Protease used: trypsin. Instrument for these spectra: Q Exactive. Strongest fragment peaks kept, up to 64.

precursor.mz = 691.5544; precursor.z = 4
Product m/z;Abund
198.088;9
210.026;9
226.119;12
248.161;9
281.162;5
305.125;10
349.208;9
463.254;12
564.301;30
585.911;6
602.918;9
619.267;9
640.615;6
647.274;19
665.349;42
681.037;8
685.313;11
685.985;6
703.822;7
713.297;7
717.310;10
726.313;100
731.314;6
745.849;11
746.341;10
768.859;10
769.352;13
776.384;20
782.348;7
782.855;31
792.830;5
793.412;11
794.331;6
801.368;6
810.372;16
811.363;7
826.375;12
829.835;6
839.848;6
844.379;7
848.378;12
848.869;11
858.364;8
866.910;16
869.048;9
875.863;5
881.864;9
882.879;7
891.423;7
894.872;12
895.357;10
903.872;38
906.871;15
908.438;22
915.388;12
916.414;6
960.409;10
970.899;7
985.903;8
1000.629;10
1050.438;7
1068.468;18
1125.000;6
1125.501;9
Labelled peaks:
| m/z | ion |
|---|---|
| 198.088 | b3-H2O |
| 226.119 | int(GPA) |
| 248.161 | y2 |
| 349.208 | y3 |
| 463.254 | y4 |
| 564.301 | y5 |
| 665.349 | y6 |
| 713.297 | b8-H2O |
| 731.314 | b8 |
| 776.384 | y7-NH3 |
| 793.412 | y7 |
| 826.375 | b9-H2O |
| 844.379 | b9 |
| 891.423 | y8-NH3 |
| 894.872 | y16-H2O^2 |
| 895.357 | y16-NH3^2 |
| 903.872 | y16^2 |
| 908.438 | y8 |
| 960.409 | y17^2 |
| 1068.468 | y9 |
| 1125.000 | y20^2 |
| 1125.501 | y20^2 iso1 |
Assignment: GTGPAMTDLLGGQVDIMC(+57.02)DQTTNTTK with a calcium ion in place of two protons (+37.947 Da) (unlocalised)
Certainty: possible, 40%
Competing matches: none